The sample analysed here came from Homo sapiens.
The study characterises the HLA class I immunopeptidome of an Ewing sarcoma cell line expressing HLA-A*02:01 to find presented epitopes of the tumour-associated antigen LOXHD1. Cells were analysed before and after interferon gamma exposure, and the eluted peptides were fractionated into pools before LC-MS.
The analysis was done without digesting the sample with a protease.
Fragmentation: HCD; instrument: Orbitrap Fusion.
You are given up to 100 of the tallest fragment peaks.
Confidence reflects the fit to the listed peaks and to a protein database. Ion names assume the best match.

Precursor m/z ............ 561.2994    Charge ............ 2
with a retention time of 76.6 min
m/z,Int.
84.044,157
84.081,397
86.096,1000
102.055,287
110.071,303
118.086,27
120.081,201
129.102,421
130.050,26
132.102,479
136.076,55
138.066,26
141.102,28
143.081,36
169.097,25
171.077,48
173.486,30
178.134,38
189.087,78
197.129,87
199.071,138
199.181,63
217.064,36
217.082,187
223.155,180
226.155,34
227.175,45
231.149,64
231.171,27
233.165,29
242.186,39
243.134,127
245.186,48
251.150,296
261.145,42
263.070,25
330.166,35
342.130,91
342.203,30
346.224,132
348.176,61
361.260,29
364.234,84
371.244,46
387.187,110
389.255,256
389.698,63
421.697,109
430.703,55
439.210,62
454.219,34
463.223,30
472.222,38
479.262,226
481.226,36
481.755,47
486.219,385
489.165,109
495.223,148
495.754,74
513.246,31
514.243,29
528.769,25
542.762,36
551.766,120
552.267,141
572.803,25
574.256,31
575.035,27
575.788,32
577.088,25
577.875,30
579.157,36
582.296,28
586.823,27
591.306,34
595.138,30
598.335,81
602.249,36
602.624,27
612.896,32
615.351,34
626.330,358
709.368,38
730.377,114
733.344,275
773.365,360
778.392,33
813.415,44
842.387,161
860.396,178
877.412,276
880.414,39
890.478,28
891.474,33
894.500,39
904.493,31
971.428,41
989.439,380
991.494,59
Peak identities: 84.04 is immonium E-H2O, 84.08 is immonium K-NH3, 86.10 is immonium L/I, 102.06 is immonium E, 120.08 is immonium F, 132.10 is y1, 227.18 is y2-H2O, 242.19 is b2, 245.19 is y2, 342.13 is int PED, 361.26 is a3, 371.24 is b3-H2O, 389.26 is b3, 439.21 is b7++, 489.17 is int PEDM(ox), 495.75 is b8++, 602.25 is int PEDM(ox)I, 615.35 is b5, 730.38 is b6, 733.34 is y6, 813.42 is b7-CH4SO, 877.41 is b7, 880.41 is y7
Top candidate: KLFPEDM(ox)IL
Probability: 99%
Next best: none close
Chemical formula: C52H84N10O15S
Calculated monoisotopic mass: 1120.5838 Da
Backbone bonds with an ion: 6 of 8
Species: Homo sapiens
Probably mixed in: HLIDFM(ox)SEI (2+, m/z 560.77): 251.15 is b2, 261.15 is y2, 348.18 is y3, 364.23 is b3, 479.26 is b4, 626.33 is b5, 773.37 is b6, 860.40 is b7, 989.44 is b8